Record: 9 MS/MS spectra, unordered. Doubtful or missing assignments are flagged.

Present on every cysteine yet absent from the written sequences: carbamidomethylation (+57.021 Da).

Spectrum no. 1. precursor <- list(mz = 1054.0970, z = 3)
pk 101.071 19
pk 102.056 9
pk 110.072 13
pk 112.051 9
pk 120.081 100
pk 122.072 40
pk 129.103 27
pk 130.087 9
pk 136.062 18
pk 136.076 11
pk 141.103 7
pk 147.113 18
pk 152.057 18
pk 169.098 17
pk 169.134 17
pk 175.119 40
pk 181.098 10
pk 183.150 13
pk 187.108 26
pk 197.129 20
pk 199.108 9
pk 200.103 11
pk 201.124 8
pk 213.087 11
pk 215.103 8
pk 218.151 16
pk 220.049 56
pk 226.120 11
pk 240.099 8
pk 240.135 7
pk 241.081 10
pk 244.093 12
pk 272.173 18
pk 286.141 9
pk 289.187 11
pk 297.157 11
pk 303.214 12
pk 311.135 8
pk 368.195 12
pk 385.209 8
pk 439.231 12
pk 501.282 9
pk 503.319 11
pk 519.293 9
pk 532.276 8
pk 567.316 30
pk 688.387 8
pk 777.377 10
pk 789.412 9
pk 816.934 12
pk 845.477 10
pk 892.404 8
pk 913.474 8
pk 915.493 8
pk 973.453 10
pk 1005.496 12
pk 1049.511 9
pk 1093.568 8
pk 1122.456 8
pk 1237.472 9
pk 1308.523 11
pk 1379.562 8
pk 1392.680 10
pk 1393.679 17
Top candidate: YPS[+79.9663]AENLESSFFAQQAADDDDEESEKR as its M+2 isotope, probability 35%; YPSAENLESS[+79.9663]FFAQQAADDDDEESEKR as its M+2 isotope, probability 30%; YPSAENLES[+79.9663]SFFAQQAADDDDEESEKR as its M+2 isotope, probability 25%
The doubt is over which residue is modified.
Organism: Neurospora crassa
What each peak is (top candidate):
- 175.119: y1
- 303.214: y2
- 519.293: y4
- 777.377: y6
- 892.404: y7
- 1122.456: y9
- 1237.472: y10
- 1308.523: y11
- 1379.562: y12
- 501.282: y4-H2O
- 101.071: imm. Q
- 102.056: imm. E
- 120.081: imm. F
- 136.076: imm. Y

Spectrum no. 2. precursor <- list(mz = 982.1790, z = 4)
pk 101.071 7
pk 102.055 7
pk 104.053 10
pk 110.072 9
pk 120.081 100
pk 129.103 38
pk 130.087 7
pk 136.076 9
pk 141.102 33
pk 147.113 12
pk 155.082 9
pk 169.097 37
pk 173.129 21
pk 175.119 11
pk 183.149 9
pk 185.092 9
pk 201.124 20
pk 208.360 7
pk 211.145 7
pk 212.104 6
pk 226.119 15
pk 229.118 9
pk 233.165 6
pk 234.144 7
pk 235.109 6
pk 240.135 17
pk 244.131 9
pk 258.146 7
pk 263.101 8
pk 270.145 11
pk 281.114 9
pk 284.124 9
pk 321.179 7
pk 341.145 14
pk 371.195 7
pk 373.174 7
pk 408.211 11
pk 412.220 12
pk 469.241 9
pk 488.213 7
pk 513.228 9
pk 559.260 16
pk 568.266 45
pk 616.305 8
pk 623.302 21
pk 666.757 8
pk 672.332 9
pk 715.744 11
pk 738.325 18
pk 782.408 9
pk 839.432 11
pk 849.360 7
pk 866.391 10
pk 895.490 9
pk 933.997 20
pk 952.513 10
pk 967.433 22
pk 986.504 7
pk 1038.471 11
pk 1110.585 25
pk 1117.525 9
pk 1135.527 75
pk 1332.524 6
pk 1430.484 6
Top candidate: SIEDRGS[+79.9663]DDEMDFLFGPADKPSSVIPATQDSQSSSK as its M+2 isotope, probability 85%
Intensity explained: 76%
Bonds covered: 12 of 35
Organism: Neurospora crassa
What each peak is:
- 147.113: y1
- 234.144: y2
- 321.179: y3
- 408.211: y4
- 623.302: y6
- 738.325: y7
- 866.391: y8
- 967.433: y9
- 1038.471: y10
- 1135.527: y11
- 568.266: y11++
- 201.124: b2
- 1430.484: b12
- 715.744: b12++
- 129.103: y1-H2O
- 130.087: y1-NH3
- 849.360: y8-NH3
- 1117.525: y11-H2O
- 559.260: y11-H2O++
- 666.757: b12-H3PO4++
- 173.129: a2
- 141.102: PA-CO internal
- 155.082: GP internal
- 169.097: PA internal
- 183.149: IP-CO internal
- 185.092: PS internal
- 211.145: IP internal
- 226.119: GPA internal
- 235.109: DF-CO internal
- 244.131: DK internal
- 263.101: DF internal
- 270.145: PAT internal
- 284.124: PAD internal
- 341.145: GPAD internal
- 371.195: PSSV internal
- 412.220: PADK internal
- 513.228: PATQD internal
- 101.071: imm. Q
- 102.055: imm. E
- 104.053: imm. M
- 120.081: imm. F

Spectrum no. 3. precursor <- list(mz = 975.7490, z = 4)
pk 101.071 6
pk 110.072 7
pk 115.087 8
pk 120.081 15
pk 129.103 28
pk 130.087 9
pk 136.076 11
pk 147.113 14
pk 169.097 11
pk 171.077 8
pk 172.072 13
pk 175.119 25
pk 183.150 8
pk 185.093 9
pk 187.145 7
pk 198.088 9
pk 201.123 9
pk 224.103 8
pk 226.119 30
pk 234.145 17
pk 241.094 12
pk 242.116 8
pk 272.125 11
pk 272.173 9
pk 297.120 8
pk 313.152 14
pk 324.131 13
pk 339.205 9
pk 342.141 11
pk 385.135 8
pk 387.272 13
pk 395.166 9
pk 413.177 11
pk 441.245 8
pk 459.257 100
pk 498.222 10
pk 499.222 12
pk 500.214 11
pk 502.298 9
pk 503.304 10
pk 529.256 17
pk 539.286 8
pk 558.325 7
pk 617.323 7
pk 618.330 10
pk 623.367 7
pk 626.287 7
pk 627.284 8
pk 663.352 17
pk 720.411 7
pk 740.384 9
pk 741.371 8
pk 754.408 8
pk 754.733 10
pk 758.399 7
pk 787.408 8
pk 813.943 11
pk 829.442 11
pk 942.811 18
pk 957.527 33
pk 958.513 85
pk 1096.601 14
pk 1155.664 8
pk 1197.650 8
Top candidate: GNS[+79.9663]TASTTLPIQQRPATATTNKPNGITPAVAEAVPQSK as its M+2 isotope, probability 30%; GNSTASTT[+79.9663]LPIQQRPATATTNKPNGITPAVAEAVPQSK as its M+2 isotope, probability 10%; GNSTAS[+79.9663]TTLPIQQRPATATTNKPNGITPAVAEAVPQSK as its M+2 isotope, probability 10%; GNST[+79.9663]ASTTLPIQQRPATATTNKPNGITPAVAEAVPQSK as its M+2 isotope, probability 5%
The doubt is over which residue is modified.
What each peak is (top candidate):
- 147.113: y1
- 234.145: y2
- 459.257: y4
- 558.325: y5
- 758.399: y7
- 829.442: y8
- 1096.601: y11
- 1197.650: y12
- 172.072: b2
- 129.103: y1-H2O
- 130.087: y1-NH3
- 441.245: y4-H2O
- 241.094: b3-H3PO4
- 342.141: b4-H3PO4
- 413.177: b5-H3PO4
- 500.214: b6-H3PO4
- 272.125: AEA internal
- 313.152: PQS internal
- 339.205: PIQ internal
- 539.286: PAVAEA internal
- 623.367: PIQQR internal
- 720.411: PIQQRP internal
- 101.071: imm. Q

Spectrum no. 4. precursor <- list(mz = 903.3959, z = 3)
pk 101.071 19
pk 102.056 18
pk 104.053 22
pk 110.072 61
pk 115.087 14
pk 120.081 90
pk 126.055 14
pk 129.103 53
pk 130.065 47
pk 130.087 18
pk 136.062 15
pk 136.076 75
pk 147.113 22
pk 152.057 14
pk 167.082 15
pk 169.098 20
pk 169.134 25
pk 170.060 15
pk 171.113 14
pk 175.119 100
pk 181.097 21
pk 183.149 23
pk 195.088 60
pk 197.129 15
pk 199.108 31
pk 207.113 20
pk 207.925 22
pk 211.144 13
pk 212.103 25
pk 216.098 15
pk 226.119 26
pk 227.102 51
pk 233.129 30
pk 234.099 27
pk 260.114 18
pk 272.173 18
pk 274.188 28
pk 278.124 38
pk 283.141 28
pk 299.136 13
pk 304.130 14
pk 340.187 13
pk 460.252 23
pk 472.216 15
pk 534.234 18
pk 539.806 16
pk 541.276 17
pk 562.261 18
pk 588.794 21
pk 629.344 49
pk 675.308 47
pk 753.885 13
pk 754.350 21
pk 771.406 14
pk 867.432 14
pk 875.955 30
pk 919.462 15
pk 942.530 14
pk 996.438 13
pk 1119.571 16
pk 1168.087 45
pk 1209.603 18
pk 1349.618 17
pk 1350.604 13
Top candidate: FSSASHNQHPMVS[+79.9663]PSNM[+15.9949]AAPPYPR as its M+2 isotope, probability 30%; FSSASHNQHPMVSPS[+79.9663]NM[+15.9949]AAPPYPR as its M+2 isotope, probability 15%
The doubt is over which residue is modified.
What each peak is (top candidate):
- 175.119: y1
- 272.173: y2
- 629.344: y5
- 771.406: y7
- 996.438: b9
- 304.130: b3-H2O
- 207.113: a2
- 299.136: PSN internal
- 101.071: imm. Q
- 104.053: imm. M
- 110.072: imm. H
- 120.081: imm. F
- 136.076: imm. Y

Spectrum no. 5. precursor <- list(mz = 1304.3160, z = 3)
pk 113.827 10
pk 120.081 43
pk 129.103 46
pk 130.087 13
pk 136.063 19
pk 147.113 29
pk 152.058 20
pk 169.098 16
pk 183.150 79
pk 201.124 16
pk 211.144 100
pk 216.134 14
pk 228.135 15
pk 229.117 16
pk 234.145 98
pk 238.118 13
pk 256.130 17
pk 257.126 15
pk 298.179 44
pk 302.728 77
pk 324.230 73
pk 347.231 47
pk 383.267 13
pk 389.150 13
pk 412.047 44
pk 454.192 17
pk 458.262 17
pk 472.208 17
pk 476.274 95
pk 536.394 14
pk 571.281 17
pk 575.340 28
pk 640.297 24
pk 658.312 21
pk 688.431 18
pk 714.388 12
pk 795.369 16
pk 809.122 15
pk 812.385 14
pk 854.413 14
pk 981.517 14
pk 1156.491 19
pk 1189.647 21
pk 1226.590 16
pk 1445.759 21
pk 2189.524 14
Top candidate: SLTGGTNNNGQFPASSEVS[+79.9663]PLLIVQQCLDLLVELSK as its M+2 isotope, probability 45%; SLT[+79.9663]GGTNNNGQFPASSEVSPLLIVQQCLDLLVELSK as its M+2 isotope, probability 10%; SLT[+79.9663]GGTNNN[+0.9840]GQFPASSEVSPLLIVQQCLDLLVELSK as its M+1 isotope, probability 10%; SLTGGTNNNGQFPASS[+79.9663]EVSPLLIVQQCLDLLVELSK as its M+2 isotope, probability 5%
What each peak is (top candidate):
- 147.113: y1
- 234.145: y2
- 347.231: y3
- 476.274: y4
- 575.340: y5
- 688.431: y6
- 1189.647: y10
- 1445.759: y12
- 201.124: b2
- 129.103: y1-H2O
- 130.087: y1-NH3
- 216.134: y2-H2O
- 458.262: y4-H2O
- 714.388: y12-H2O++
- 238.118: PAS-H2O internal
- 256.130: PAS internal
- 324.230: PLL internal
- 389.150: CLD internal
- 472.208: PASSE internal
- 120.081: imm. F

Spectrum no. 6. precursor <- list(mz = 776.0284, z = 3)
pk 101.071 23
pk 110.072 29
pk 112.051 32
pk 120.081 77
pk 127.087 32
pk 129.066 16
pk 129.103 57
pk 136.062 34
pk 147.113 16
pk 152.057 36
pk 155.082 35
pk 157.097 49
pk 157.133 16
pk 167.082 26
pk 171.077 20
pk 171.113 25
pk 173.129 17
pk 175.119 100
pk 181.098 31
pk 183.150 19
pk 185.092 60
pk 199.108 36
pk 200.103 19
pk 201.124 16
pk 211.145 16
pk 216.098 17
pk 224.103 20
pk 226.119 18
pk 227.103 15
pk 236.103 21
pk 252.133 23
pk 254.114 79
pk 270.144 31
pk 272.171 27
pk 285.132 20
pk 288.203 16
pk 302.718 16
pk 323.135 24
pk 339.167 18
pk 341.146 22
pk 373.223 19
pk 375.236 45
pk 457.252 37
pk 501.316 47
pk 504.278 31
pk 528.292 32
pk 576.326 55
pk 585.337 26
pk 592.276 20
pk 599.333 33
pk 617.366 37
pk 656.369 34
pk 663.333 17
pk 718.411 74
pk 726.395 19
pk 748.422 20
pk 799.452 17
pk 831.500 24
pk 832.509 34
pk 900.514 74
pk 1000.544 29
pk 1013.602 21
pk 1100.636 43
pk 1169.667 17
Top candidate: EGSS[+79.9663]DSNSGIPTIGDVIDKPTR as its M+1 isotope, probability 20%; EGS[+79.9663]SDSNSGIPTIGDVIDKPTR as its M+1 isotope, probability 15%; EGSSDS[+79.9663]NSGIPTIGDVIDKPTR as its M+1 isotope, probability 15%; EGSSDSNS[+79.9663]GIPTIGDVIDKPTR as its M+1 isotope, probability 10%
The doubt is over which residue is modified.
What each peak is (top candidate):
- 175.119: y1
- 373.223: y3
- 501.316: y4
- 1000.544: y9
- 656.369: y12++
- 599.333: y11-NH3++

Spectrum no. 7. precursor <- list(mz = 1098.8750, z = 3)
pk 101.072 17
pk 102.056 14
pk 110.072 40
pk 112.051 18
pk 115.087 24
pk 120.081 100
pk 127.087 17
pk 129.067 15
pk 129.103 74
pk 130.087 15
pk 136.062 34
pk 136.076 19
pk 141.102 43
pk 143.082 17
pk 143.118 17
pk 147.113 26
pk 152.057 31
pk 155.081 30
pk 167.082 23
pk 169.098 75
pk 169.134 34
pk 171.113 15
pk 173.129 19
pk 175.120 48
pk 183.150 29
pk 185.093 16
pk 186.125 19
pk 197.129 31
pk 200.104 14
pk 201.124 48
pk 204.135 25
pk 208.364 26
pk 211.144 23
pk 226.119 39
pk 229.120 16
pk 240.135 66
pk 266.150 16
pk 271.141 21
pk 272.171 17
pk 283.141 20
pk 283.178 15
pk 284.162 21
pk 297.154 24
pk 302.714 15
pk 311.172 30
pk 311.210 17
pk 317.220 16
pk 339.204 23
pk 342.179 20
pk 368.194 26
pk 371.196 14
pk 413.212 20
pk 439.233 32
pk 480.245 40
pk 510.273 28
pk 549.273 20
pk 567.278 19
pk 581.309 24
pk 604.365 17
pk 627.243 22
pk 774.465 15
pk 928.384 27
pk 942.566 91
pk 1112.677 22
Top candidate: AMSMHS[+79.9663]PGFPGPLDSPVSSFAGLPAGLSSLLGK as its M+2 isotope, probability 75%; AMS[+79.9663]MHSPGFPGPLDSPVSSFAGLPAGLSSLLGK as its M+2 isotope, probability 10%
The doubt is over which residue is modified.
Organism: Neurospora crassa
What each peak is (top candidate):
- 147.113: y1
- 204.135: y2
- 317.220: y3
- 604.365: y6
- 774.465: y8
- 942.566: y10
- 1112.677: y12
- 129.103: y1-H2O
- 130.087: y1-NH3
- 186.125: y2-H2O
- 627.243: b6-H3PO4
- 928.384: b9-H3PO4
- 226.119: PAG internal
- 266.150: SPV-H2O internal
- 284.162: SPV internal
- 339.204: AGLP internal
- 371.196: SPVS internal
- 480.245: PGPLD internal
- 567.278: PGPLDS internal
- 110.072: imm. H
- 120.081: imm. F

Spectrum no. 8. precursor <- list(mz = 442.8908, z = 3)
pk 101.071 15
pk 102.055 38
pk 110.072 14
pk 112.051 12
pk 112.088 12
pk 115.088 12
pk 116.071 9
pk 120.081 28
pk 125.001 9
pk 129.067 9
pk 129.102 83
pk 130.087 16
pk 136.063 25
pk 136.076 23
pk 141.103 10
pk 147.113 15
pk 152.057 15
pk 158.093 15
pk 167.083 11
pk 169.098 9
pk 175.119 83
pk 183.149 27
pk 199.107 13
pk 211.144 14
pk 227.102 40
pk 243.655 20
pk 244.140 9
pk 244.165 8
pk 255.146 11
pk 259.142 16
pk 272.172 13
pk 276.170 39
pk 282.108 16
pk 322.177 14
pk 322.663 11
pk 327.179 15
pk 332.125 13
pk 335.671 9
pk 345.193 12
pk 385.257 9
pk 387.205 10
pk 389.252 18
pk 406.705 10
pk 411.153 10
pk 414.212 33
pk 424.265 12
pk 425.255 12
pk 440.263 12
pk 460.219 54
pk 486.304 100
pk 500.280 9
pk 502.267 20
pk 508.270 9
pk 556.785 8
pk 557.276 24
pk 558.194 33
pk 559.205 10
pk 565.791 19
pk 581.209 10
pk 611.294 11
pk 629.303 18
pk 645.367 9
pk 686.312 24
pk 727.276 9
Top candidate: RSTS[+79.9663]SQLPITR as its M+1 isotope, probability 55%; RSTSS[+79.9663]QLPITR as its M+1 isotope, probability 20%; RST[+79.9663]SSQLPITR as its M+1 isotope, probability 20%
The doubt is over which residue is modified.
Organism: Neurospora crassa
What each peak is (top candidate):
- 175.119: y1
- 276.170: y2
- 389.252: y3
- 486.304: y4
- 243.655: y4++
- 244.140: b2
- 345.193: b3
- 727.276: b6
- 158.093: y1-NH3
- 259.142: y2-NH3
- 327.179: b3-H2O
- 414.212: b4-H3PO4
- 581.209: b5-H2O
- 629.303: b6-H3PO4
- 101.071: imm. Q
- 112.088: imm. R-NH3

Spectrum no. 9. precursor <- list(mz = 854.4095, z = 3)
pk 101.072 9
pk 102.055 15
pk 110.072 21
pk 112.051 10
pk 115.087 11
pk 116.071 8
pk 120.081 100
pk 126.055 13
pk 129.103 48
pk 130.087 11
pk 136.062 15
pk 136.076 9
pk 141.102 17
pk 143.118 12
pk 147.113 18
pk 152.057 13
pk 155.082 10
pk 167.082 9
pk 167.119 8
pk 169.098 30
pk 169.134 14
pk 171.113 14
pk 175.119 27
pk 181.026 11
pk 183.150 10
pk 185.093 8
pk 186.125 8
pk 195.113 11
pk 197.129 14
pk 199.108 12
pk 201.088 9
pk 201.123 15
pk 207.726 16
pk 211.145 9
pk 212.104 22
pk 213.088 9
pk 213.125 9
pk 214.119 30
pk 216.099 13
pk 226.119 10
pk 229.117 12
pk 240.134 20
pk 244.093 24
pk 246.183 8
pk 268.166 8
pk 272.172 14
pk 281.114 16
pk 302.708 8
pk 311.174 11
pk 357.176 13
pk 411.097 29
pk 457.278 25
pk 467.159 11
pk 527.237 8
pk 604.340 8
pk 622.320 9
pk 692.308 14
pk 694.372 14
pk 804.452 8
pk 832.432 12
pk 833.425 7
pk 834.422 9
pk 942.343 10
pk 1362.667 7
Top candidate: ARTTSLS[+79.9663]T[+79.9663]PPPPNQFSLFPNVK as its M+2 isotope, probability 25%; ARTTS[+79.9663]LST[+79.9663]PPPPNQFSLFPNVK as its M+2 isotope, probability 15%; ARTT[+79.9663]SLST[+79.9663]PPPPNQFSLFPNVK as its M+2 isotope, probability 10%; ARTT[+79.9663]S[+79.9663]LSTPPPPNQFSLFPNVK as its M+2 isotope, probability 10%
The doubt is over which residue is modified.
What each peak is (top candidate):
- 147.113: y1
- 246.183: y2
- 457.278: y4
- 604.340: y5
- 804.452: y7
- 694.372: y12++
- 129.103: y1-H2O
- 130.087: y1-NH3
- 101.072: imm. Q
- 120.081: imm. F

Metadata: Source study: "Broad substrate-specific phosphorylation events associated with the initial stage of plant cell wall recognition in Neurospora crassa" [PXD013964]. Derived from Neurospora crassa. Protease: trypsin. Measurements were performed with Q Exactive as the instrument.